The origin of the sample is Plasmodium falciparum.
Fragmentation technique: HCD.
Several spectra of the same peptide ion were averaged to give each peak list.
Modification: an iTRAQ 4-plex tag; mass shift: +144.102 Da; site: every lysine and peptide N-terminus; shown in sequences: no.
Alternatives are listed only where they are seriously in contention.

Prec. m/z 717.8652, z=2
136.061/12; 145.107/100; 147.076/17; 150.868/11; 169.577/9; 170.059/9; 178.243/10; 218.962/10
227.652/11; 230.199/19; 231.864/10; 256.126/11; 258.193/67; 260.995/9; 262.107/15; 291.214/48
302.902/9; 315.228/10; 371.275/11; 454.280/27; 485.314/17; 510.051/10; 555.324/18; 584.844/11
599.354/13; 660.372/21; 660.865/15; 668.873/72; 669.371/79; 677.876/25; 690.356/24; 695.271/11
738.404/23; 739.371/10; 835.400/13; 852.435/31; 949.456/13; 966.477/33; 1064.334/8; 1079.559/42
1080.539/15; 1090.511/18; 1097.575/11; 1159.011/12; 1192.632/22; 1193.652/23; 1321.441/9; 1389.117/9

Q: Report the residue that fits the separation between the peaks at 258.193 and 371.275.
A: A gap of 113.082 fits leucine or isoleucine (L/I), residue mass 113.084.

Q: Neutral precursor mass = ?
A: Using (m/z − 1.00728) × 2, the mass is 1433.716 Da.

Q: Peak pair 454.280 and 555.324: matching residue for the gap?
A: The observed gap, 101.044, agrees with the residue mass of threonine (T), 101.048.

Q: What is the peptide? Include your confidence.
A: IINNS[+79.9663]NTYK (prob. 0.98)

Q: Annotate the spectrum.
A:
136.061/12 ?; 145.107/100 intact tag; 147.076/17 ?; 150.868/11 ?; 169.577/9 ?; 170.059/9 ?; 178.243/10 ?; 218.962/10 ?
227.652/11 ?; 230.199/19 a1; 231.864/10 ?; 256.126/11 ?; 258.193/67 b1; 260.995/9 ?; 262.107/15 ?; 291.214/48 y1
302.902/9 ?; 315.228/10 ?; 371.275/11 b2; 454.280/27 y2; 485.314/17 b3; 510.051/10 ?; 555.324/18 y3; 584.844/11 ?
599.354/13 b4; 660.372/21 ?; 660.865/15 ?; 668.873/72 precursor-H3PO4²⁺; 669.371/79 y4; 677.876/25 ?; 690.356/24 ?; 695.271/11 ?
738.404/23 y5-H3PO4; 739.371/10 ?; 835.400/13 ?; 852.435/31 y6-H3PO4; 949.456/13 ?; 966.477/33 y7-H3PO4; 1064.334/8 ?; 1079.559/42 y8-H3PO4
1080.539/15 ?; 1090.511/18 ?; 1097.575/11 ?; 1159.011/12 ?; 1192.632/22 ?; 1193.652/23 ?; 1321.441/9 ?; 1389.117/9 ?

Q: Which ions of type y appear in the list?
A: y1, y2, y3 and y4.

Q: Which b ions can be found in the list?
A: b1, b2, b3 and b4.

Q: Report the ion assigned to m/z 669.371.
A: The signal at m/z 669.371 corresponds to y4, namely the last 4 residues (NTYK), charge 1+.